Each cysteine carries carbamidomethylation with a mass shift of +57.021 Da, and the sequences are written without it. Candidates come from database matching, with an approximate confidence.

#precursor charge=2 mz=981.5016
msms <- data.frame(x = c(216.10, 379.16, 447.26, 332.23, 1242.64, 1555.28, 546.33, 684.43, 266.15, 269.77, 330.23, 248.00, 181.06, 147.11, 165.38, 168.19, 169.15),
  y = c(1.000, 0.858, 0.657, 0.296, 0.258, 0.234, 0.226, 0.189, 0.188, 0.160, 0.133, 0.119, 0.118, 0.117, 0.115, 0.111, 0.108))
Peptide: SQYLTQGVDSSHIVDGKK - fairly high, 90%
Modifications: none | Chemical formula: C84H136N24O30 | Calculated mass: 1960.9854 Da | Precursor error: +1.6 ppm | Share of listed intensity explained: 65% | Cleavages seen: 6 of 17 | Protein match: Tumor necrosis factor alpha-inducing protein (AA977_02720, A0A1A9HEG3) | Residues: 49-66 | Protein's organism: Helicobacter pylori | Stretches of unproven order: S1-Q2, L4-I13, G16-K17
Peak assignments:
147.11 y1 +K
332.23 y3 +GK
447.26 y4 +D
546.33 y5 +V
216.10 b2 +SQ
379.16 b3 +Y

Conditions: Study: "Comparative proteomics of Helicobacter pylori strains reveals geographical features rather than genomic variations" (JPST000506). Sample details: organism: Helicobacter pylori. enzyme=trypsin.